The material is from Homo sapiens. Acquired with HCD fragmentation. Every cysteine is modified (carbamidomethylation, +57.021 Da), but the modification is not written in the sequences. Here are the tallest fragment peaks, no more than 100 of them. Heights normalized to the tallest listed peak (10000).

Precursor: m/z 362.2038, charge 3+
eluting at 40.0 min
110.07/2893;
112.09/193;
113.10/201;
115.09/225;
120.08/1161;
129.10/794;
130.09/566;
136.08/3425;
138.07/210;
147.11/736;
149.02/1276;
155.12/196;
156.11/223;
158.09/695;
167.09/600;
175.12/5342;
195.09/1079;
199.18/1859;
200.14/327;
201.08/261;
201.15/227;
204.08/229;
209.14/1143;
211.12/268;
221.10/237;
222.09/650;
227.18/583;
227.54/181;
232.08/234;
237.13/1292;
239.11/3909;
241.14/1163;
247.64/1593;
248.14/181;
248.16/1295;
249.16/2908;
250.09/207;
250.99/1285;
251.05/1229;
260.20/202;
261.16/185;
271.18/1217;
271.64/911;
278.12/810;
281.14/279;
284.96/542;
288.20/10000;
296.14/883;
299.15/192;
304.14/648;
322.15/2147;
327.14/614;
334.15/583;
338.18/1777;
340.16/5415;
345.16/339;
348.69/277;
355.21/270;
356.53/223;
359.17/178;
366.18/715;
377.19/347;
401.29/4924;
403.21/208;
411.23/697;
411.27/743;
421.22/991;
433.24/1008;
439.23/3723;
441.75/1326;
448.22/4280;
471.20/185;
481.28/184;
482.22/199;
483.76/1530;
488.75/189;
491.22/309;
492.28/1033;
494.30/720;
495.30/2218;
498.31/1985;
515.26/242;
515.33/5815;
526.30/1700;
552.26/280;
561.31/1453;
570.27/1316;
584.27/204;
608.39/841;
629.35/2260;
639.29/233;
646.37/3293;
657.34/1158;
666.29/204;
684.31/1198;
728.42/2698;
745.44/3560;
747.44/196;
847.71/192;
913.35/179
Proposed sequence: TTHVMNLLR [99%]
Theoretical neutral mass: 1083.5859 Da | Precursor error: +3.4 ppm | Backbone bonds with an ion: 8 of 8 | Precursor neutral mass: 1083.590 Da
Peak annotations:
175.12 → y1
288.20 → y2
401.29 → y3
201.15 → y3++
515.33 → y4
646.37 → y5
745.44 → y6
441.75 → y7++
492.28 → y8++
340.16 → b3
439.23 → b4
570.27 → b5
684.31 → b6
158.09 → y1-NH3
271.18 → y2-NH3
498.31 → y4-NH3
629.35 → y5-NH3
728.42 → y6-NH3
433.24 → y7-NH3++
483.76 → y8-NH3++
322.15 → b3-H2O
421.22 → b4-H2O
552.26 → b5-H2O
334.15 → b6-NH3++
411.23 → a4
356.53 → precursor-NH3+++
199.18 → int. LL-CO
209.14 → int. HV-CO
211.12 → int. TH-CO
221.10 → int. TH-H2O
227.18 → int. LL
237.13 → int. HV
239.11 → int. TH
338.18 → int. THV
359.17 → int. MNL
482.22 → int. HVMN
110.07 → imm(H)
112.09 → imm(R-NH3)